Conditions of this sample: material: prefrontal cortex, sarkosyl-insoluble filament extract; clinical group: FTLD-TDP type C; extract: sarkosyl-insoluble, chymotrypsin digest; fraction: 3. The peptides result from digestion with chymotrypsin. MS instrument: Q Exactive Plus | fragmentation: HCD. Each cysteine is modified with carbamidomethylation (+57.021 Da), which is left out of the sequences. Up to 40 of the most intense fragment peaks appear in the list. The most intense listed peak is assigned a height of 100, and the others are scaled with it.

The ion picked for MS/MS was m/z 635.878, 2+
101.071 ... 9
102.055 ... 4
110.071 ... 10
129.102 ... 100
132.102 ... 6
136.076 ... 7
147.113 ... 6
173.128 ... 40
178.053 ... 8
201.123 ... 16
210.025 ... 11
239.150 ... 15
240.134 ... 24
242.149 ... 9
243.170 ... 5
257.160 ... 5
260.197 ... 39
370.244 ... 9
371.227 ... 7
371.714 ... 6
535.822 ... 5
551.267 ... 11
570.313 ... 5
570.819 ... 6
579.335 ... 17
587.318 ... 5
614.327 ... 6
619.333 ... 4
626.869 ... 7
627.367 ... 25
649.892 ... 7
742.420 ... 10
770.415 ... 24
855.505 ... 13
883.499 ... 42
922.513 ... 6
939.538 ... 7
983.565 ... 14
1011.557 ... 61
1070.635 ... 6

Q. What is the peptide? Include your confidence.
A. SLEQRGVLQKL (prob. 0.98)

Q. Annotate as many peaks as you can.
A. 1011.557 (b9+), 883.499 (b8+), 173.128 (a2+), 260.197 (y2+), 627.367 (precursor-NH3++), 770.415 (b7+), 201.123 (b2+), 983.565 (a9+), 855.505 (a8+), 742.420 (a7+), 101.071 (Imm-Q), 370.244 (y3-H2O+), 242.149 (int. LQ), 371.227 (y3-NH3+), 626.869 (precursor-H2O++), 614.327 (b5+), 1070.635 (y9+), 132.102 (y1+), 257.160 (int. QK), 243.170 (y2-NH3+), 535.822 (y9++), 102.055 (Imm-E)

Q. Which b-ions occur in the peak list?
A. b2, b5, b7, b8 and b9.

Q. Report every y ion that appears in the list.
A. y1, y2 and y9.

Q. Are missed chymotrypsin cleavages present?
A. Cleavage did not occur after L2 and L8; the total is 2.

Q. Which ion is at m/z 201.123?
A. m/z 201.123 = b2+; the first 2 residues (SL), charge 1+.